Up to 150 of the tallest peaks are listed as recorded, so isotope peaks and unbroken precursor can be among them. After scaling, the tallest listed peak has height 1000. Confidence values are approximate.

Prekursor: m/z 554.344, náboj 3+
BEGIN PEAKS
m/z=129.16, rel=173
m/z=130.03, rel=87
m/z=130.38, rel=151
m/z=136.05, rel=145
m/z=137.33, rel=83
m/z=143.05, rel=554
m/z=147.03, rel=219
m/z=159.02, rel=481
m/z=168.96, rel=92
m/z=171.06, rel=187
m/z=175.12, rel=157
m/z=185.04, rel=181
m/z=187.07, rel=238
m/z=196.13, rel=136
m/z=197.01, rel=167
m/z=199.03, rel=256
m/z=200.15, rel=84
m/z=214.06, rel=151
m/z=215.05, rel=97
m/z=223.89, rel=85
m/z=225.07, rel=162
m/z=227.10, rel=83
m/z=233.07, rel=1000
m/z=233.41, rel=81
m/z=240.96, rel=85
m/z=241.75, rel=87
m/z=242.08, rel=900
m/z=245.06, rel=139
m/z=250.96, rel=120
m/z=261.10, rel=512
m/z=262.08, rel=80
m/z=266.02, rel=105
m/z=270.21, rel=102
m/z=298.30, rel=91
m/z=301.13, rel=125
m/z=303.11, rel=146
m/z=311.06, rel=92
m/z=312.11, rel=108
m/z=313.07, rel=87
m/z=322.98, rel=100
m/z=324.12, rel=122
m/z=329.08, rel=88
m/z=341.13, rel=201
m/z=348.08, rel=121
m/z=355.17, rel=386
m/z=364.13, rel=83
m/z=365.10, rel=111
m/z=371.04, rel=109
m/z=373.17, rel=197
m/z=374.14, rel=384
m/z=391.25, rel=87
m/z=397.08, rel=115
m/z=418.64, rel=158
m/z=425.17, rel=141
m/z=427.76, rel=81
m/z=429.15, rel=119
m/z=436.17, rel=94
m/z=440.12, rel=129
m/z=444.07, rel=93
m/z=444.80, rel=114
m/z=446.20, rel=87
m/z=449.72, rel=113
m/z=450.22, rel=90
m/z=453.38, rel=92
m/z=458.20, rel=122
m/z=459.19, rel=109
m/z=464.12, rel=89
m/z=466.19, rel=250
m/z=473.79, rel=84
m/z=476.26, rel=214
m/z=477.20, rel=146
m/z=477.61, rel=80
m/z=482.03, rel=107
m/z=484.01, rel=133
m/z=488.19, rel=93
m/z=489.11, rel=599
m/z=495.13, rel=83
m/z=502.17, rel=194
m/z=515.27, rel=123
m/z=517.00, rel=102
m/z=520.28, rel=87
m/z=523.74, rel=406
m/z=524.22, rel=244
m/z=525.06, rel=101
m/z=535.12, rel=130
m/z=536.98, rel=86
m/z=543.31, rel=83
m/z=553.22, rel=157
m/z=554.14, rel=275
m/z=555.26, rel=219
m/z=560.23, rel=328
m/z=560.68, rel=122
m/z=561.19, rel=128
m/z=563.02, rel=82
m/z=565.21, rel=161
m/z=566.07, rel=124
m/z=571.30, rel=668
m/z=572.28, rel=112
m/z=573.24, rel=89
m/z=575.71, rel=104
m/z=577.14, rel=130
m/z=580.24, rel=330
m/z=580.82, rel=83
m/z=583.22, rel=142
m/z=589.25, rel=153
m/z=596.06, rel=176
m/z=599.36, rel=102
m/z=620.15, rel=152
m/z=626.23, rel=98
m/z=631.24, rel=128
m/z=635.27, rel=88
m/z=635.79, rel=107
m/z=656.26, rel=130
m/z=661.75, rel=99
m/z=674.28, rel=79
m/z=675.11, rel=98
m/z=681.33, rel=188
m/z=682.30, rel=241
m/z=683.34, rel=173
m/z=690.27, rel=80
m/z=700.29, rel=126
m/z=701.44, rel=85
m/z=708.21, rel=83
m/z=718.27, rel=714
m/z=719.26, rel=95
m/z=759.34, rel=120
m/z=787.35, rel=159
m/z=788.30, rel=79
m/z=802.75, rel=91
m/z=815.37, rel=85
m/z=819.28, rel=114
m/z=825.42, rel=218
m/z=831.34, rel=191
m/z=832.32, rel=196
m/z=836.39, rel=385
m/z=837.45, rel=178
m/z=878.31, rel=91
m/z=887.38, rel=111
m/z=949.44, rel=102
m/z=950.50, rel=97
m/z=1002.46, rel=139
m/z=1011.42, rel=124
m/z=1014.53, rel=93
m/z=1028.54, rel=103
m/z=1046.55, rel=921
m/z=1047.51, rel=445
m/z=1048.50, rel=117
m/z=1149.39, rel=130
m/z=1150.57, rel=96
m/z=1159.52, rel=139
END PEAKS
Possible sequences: {"FLIQIPIHQPTILK": 0.99}
Modified residues: none
Matched intensity: 31%
Backbone bonds with an ion: 9 of 13
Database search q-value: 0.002
Taxon: Trichodesmium erythraeum
Neutral mass: 1660.010 Da
Fragment matches: 147.03 [y1], 233.07 [a2], 242.08 [y2-H2O], 261.10 [b2], 355.17 [y3-H2O], 373.17 [y3], 374.14 [b3], 418.64 [y7++], 502.17 [b4], 523.74 [y9++], 571.30 [y5], 572.28 [y5 isotope], 580.24 [y10++], 681.33 [y6-H2O], 682.30 [y6-NH3], 825.42 [b7], 836.39 [y7], 837.45 [y7 isotope], 949.44 [y8], 1046.55 [y9], 1047.51 [y9 isotope]

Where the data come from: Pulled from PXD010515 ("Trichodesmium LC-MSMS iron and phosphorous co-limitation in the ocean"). Organism of origin: Trichodesmium erythraeum IMS101. Sample conditions: strain: IMS101. Peptides were generated by digestion with trypsin. Instrument of acquisition: Orbitrap Fusion. Fragments were measured at unit resolution, so match them within 0.5 m/z.